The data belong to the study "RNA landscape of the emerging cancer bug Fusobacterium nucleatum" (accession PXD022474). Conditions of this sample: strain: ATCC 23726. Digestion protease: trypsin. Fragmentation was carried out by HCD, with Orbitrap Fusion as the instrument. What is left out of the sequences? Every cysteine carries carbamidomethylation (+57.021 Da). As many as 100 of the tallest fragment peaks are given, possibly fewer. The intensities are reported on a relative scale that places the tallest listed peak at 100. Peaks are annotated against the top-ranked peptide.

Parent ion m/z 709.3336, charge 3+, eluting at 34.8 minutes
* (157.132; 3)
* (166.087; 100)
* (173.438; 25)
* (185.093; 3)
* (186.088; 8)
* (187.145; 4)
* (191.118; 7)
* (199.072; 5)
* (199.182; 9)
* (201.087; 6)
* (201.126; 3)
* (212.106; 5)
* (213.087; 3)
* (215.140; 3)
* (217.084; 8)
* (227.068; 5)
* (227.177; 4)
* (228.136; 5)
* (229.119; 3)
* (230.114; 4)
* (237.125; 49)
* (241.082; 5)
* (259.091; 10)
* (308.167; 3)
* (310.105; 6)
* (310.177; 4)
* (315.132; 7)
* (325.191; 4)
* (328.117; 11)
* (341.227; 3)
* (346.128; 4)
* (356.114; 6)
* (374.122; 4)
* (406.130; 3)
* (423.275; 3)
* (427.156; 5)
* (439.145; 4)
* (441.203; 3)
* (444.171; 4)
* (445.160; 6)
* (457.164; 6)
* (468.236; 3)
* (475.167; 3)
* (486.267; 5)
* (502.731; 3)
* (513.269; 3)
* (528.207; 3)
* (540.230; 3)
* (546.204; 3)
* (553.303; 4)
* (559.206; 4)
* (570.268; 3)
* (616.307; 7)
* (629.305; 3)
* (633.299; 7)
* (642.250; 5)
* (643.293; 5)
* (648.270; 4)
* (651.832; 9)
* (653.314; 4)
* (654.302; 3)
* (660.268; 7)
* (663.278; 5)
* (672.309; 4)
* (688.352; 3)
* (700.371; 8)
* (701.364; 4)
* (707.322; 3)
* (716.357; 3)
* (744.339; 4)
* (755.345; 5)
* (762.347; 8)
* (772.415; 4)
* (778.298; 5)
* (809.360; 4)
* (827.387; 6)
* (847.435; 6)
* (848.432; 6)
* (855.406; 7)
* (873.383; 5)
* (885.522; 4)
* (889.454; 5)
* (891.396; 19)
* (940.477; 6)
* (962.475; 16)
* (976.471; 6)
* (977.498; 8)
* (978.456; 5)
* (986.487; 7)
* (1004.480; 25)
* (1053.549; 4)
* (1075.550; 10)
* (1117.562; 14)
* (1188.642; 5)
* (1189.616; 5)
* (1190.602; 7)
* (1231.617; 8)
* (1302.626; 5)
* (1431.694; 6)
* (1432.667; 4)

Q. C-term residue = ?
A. The residue is phenylalanine (F).

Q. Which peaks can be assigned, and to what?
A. y1 at 166.087, y2 at 237.125, b2 at 229.119, b4 at 486.267, b5 at 633.299, b6 at 762.347, b7 at 891.396, b8 at 1004.480, b8++ at 502.731, b9 at 1117.562, b10 at 1231.617, b10++ at 616.307, b11 at 1302.626, b11++ at 651.832, b12 at 1431.694, b12++ at 716.357, b6-H2O at 744.339, b7-CH4SO at 827.387, b7-H2O at 873.383, b8-CH4SO at 940.477, b11-NH3++ at 643.293, b12-H2O++ at 707.322, a2 at 201.126, a8 at 976.471, internal-NAE at 315.132, internal-EDT-H2O at 328.117, internal-EDT at 346.128, internal-EED-H2O at 356.114, internal-EED at 374.122, internal-AEED at 445.160

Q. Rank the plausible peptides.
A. LDKEM(ox)EELLNAEEDTIAF (very high, 99%)

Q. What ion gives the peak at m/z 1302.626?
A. Identity of m/z 1302.626: b11 - the first 11 residues (LDKEMEELLNA), charge 1+.

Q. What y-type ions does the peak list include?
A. y1 and y2.

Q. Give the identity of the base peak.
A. That peak, m/z 166.087, is y1: the last residue (F), charge 1+.

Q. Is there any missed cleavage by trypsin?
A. Missed sites: 1, after K3.